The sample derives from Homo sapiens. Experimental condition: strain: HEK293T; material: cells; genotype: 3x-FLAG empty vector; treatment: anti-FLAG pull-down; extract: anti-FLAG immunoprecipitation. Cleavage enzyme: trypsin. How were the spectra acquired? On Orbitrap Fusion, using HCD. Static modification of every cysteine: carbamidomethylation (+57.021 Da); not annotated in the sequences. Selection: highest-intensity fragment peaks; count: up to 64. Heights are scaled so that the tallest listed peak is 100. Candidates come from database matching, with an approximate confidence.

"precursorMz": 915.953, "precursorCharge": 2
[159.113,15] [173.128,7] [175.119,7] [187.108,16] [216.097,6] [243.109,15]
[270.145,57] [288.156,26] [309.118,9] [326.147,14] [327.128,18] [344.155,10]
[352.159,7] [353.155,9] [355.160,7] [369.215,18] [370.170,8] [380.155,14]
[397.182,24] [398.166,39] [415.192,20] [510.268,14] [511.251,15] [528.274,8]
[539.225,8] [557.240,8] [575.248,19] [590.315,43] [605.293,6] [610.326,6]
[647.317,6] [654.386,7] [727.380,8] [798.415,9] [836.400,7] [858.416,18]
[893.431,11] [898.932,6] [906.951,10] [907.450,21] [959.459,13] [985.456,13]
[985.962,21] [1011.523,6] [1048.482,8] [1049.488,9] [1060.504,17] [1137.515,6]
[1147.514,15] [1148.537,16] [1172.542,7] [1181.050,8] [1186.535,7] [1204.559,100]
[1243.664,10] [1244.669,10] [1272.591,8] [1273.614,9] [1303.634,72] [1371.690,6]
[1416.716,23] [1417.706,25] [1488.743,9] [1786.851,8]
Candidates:
* QNTAIVGSTTGSNYYVR, firm
Modified residues: none; Elemental formula: C78H123N23O28; Theoretical neutral mass: 1829.8908 Da; Matched intensity: 48%; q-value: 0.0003; Species: Homo sapiens; Cleavage: one end was not made by the enzyme; Order not shown by the fragments: Q1-N2, G7-S8, G11-V16
Explained peaks: 175.119 (y1), 216.097 (int NT), 243.109 (b2), 326.147 (b3-H2O), 327.128 (b3-NH3), 344.155 (b3), 397.182 (b4-H2O), 398.166 (b4-NH3), 415.192 (b4), 510.268 (b5-H2O), 511.251 (b5-NH3), 528.274 (b5), 610.326 (b6-NH3), 858.416 (y7), 906.951 (prec-H2O(2+)), 907.450 (prec-NH3(2+)), 959.459 (y8), 1060.504 (y9), 1186.535 (y11-H2O), 1204.559 (y11), 1303.634 (y12), 1416.716 (y13)